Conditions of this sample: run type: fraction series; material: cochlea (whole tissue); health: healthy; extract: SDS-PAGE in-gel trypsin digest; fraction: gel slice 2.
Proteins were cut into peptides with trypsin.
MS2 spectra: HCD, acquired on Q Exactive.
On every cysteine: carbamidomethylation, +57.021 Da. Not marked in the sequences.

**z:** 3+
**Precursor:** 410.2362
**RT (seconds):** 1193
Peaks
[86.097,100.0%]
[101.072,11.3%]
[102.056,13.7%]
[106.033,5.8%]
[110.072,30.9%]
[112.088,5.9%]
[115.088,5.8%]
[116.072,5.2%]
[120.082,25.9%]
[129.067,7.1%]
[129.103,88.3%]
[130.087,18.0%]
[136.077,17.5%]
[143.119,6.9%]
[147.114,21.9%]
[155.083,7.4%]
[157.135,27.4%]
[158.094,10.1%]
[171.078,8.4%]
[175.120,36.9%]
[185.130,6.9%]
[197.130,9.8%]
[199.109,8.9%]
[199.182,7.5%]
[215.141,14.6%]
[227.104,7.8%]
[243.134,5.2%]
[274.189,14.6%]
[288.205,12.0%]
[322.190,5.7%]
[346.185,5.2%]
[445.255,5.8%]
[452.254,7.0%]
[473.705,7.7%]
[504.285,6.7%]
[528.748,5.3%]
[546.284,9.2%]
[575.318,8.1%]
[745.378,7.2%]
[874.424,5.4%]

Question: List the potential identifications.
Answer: KLLEAQSHFR
Probability correct: 0.99
Other contenders: none in contention

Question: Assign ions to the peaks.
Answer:
m/z 86.097: imm. L/I
m/z 175.120: y1
m/z 110.072: imm. H
m/z 120.082: imm. F
m/z 102.056: imm. E
m/z 101.072: imm. Q
m/z 158.094: y1-17
m/z 546.284: y4
m/z 745.378: y6
m/z 112.088: imm. R-17
m/z 445.255: b8-18^2+
m/z 322.190: y2
m/z 874.424: y7